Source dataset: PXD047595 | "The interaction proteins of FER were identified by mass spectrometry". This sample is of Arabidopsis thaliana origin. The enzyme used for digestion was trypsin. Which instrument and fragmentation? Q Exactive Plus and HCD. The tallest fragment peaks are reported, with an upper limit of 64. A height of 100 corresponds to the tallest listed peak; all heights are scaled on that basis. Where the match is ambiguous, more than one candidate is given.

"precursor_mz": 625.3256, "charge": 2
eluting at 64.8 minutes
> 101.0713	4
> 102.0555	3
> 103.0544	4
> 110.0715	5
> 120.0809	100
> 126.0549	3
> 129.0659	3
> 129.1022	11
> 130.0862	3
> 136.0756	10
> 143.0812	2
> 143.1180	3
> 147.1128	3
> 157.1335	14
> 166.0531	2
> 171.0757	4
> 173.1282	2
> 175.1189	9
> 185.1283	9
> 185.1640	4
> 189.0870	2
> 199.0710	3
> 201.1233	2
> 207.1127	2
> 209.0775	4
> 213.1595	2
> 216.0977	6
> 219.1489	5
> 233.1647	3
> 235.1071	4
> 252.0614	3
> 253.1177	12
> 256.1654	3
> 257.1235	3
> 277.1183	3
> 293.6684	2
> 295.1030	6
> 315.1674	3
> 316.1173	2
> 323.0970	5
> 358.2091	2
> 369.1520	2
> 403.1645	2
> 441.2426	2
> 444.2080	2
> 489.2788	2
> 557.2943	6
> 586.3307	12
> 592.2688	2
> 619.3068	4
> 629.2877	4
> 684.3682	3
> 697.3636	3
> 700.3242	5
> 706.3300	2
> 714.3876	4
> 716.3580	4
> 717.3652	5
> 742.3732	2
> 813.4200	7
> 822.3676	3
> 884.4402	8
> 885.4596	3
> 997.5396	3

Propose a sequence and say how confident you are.
ALAGQKDEALFS
P(correct): 99%

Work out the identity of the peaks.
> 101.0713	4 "immonium Q"
> 102.0555	3 "immonium E"
> 103.0544	4 "unassigned"
> 110.0715	5 "unassigned"
> 120.0809	100 "immonium F"
> 126.0549	3 "unassigned"
> 129.0659	3 "int. AG"
> 129.1022	11 "unassigned"
> 130.0862	3 "unassigned"
> 136.0756	10 "unassigned"
> 143.0812	2 "unassigned"
> 143.1180	3 "unassigned"
> 147.1128	3 "unassigned"
> 157.1335	14 "a2"
> 166.0531	2 "unassigned"
> 171.0757	4 "unassigned"
> 173.1282	2 "unassigned"
> 175.1189	9 "unassigned"
> 185.1283	9 "b2"
> 185.1640	4 "unassigned"
> 189.0870	2 "unassigned"
> 199.0710	3 "unassigned"
> 201.1233	2 "unassigned"
> 207.1127	2 "unassigned"
> 209.0775	4 "unassigned"
> 213.1595	2 "unassigned"
> 216.0977	6 "unassigned"
> 219.1489	5 "unassigned"
> 233.1647	3 "unassigned"
> 235.1071	4 "y2-18"
> 252.0614	3 "unassigned"
> 253.1177	12 "y2"
> 256.1654	3 "b3"
> 257.1235	3 "int. AGQ"
> 277.1183	3 "unassigned"
> 293.6684	2 "unassigned"
> 295.1030	6 "unassigned"
> 315.1674	3 "unassigned"
> 316.1173	2 "unassigned"
> 323.0970	5 "unassigned"
> 358.2091	2 "unassigned"
> 369.1520	2 "unassigned"
> 403.1645	2 "unassigned"
> 441.2426	2 "b5"
> 444.2080	2 "int. KDEA"
> 489.2788	2 "unassigned"
> 557.2943	6 "unassigned"
> 586.3307	12 "unassigned"
> 592.2688	2 "unassigned"
> 619.3068	4 "unassigned"
> 629.2877	4 "unassigned"
> 684.3682	3 "b7"
> 697.3636	3 "unassigned"
> 700.3242	5 "unassigned"
> 706.3300	2 "unassigned"
> 714.3876	4 "unassigned"
> 716.3580	4 "unassigned"
> 717.3652	5 "unassigned"
> 742.3732	2 "unassigned"
> 813.4200	7 "b8"
> 822.3676	3 "unassigned"
> 884.4402	8 "b9"
> 885.4596	3 "unassigned"
> 997.5396	3 "b10"

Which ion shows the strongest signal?
m/z 120.0809 is assigned as immonium F, that is, the immonium ion of phenylalanine.

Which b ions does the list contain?
b2, b3, b5, b7, b8, b9 and b10.

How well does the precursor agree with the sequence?
Error +1.3 ppm vs. calculated m/z 625.3248.

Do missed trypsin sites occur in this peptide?
1, after K6.